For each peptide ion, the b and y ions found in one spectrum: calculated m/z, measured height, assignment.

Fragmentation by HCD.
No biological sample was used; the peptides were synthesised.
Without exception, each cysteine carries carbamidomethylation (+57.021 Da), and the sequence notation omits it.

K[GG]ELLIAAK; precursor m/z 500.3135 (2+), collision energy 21
<pre>
147.11/38 <y1+>
218.15/32 <y2+>
289.19/86 <y3+>
372.19/53 <b2+>
391.74/5 <b6++>
402.27/39 <y4+>
485.27/28 <b3+>
515.36/38 <y5+>
598.36/28 <b4+>
628.44/100 <y6+>
711.44/66 <b5+>
757.48/24 <y7+>
782.48/35 <b6+>
853.51/46 <b7+>
</pre>

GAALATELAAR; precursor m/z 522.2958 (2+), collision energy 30
<pre>
129.07/13 <b2+>
175.12/9 <y1+>
200.10/57 <b3+>
246.16/6 <y2+>
313.19/15 <b4+>
317.19/8 <y3+>
330.69/1 <y6++>
384.22/7 <b5+>
422.75/1 <y8++>
430.28/14 <y4+>
458.27/1 <y9++>
485.27/2 <b6+>
559.32/17 <y5+>
660.37/69 <y6+>
731.40/100 <y7+>
844.49/20 <y8+>
915.53/6 <y9+>
</pre>

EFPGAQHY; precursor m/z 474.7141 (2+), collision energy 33
<pre>
182.08/15 <y1+>
277.12/6 <b2+>
319.14/44 <y2+>
336.66/100 <y6++>
447.20/3 <y3+>
518.24/9 <y4+>
575.26/56 <y5+>
672.31/59 <y6+>
</pre>

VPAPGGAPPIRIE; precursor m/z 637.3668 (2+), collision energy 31
<pre>
148.06/3 <y1+>
197.13/32 <b2+>
268.17/24 <b3+>
362.72/9 <y6++>
365.22/3 <b4+>
417.25/2 <y3+>
479.26/1 <b6+>
503.79/100 <y10++>
507.30/2 <b11++>
539.31/12 <y11++>
550.30/6 <b7+>
563.84/2 <b12++>
587.83/20 <y12++>
627.38/5 <y5+>
724.44/45 <y6+>
795.47/3 <y7+>
852.49/5 <y8+>
909.52/11 <y9+>
1006.57/37 <y10+>
1077.61/16 <y11+>
1174.66/2 <y12+>
</pre>

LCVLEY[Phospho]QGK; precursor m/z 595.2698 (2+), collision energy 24
<pre>
147.11/3 <y1+>
204.13/3 <y2+>
274.12/78 <b2+>
332.19/3 <y3+>
373.19/40 <b3+>
458.71/3 <y7++>
486.27/7 <b4+>
538.73/35 <y8++>
575.22/19 <y4+>
615.32/4 <b5+>
704.27/35 <y5+>
817.35/90 <y6+>
858.35/1 <b6+>
916.42/100 <y7+>
986.41/2 <b7+>
1043.43/1 <b8+>
1076.45/8 <y8+>
</pre>

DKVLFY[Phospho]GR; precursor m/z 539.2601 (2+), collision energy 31
<pre>
175.12/3 <y1+>
232.14/2 <y2+>
244.13/29 <b2+>
343.20/24 <b3+>
456.28/5 <b4+>
475.17/11 <y3+>
481.75/7 <y7++>
622.24/45 <y4+>
735.32/100 <y5+>
834.39/61 <y6+>
</pre>

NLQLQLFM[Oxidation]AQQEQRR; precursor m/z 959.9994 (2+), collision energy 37
<pre>
175.12/50 <y1+>
228.13/45 <b2+>
331.22/2 <y2+>
356.19/100 <b3+>
458.24/6 <y7++>
459.28/21 <y3+>
469.28/30 <b4+>
588.32/2 <y4+>
597.34/14 <b5+>
710.42/9 <b6+>
716.38/3 <y5+>
844.44/3 <y6+>
915.48/9 <y7+>
</pre>